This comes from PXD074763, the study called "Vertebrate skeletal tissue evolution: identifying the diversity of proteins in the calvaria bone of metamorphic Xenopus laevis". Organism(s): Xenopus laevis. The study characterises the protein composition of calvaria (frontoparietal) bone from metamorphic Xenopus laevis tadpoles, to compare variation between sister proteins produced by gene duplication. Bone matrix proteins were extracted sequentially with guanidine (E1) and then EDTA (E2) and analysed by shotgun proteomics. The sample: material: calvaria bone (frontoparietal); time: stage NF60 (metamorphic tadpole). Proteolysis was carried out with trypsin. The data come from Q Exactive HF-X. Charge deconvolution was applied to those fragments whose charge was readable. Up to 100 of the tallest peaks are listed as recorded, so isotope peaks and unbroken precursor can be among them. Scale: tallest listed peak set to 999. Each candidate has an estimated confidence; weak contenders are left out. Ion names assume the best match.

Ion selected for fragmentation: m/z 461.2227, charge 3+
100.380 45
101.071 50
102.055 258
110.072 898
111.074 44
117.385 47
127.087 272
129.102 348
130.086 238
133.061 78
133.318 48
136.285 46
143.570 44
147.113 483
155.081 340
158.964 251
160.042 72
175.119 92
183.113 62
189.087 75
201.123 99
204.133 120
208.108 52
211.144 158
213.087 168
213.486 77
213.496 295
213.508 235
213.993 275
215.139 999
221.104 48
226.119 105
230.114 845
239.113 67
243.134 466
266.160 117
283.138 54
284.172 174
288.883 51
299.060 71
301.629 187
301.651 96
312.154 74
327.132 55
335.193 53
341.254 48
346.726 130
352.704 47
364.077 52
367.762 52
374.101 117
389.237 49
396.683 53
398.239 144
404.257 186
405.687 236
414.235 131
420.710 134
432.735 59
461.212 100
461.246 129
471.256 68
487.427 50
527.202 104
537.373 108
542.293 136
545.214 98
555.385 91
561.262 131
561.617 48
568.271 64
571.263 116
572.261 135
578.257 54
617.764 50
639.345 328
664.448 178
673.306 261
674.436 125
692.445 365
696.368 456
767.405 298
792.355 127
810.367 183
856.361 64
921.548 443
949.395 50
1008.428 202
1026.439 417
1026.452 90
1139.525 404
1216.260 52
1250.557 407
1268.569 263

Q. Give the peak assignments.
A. y1 +K (147.113); y2 +H (284.172); y4 +C[+57.0215]Q (572.261); y5 +T (673.306); y6 +H (810.367); y6²⁺ (405.687); y8 +SE (1026.439); y9 +L (1139.525); y10 +E (1268.569); b2 +LE (243.134); y1-H2O (129.102); y1-NH3 (130.086); y2-H2O (266.160); y6-H2O (792.355); y6-H2O²⁺ (396.683); y8-H2O (1008.428); y9-H2O²⁺ (561.262); y10-H2O (1250.557); a2 (215.139); int(HTC[+57.0215]Q) (527.202); Q immonium (101.071); E immonium (102.055); H immonium (110.072); H immonium isotope (111.074)

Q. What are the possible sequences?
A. LELSEHTC[+57.0215]QHK
Confidence in the match: almost certain, 99%
Next best: none found

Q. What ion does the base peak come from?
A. m/z 215.139 is due to a2, that is, the first 2 residues (LE), charge 1+, minus CO.

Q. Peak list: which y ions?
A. y1, y2, y4, y5, y6, y8, y9 and y10.

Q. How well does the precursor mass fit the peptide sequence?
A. Expected m/z 461.2225; deviation +0.5 ppm.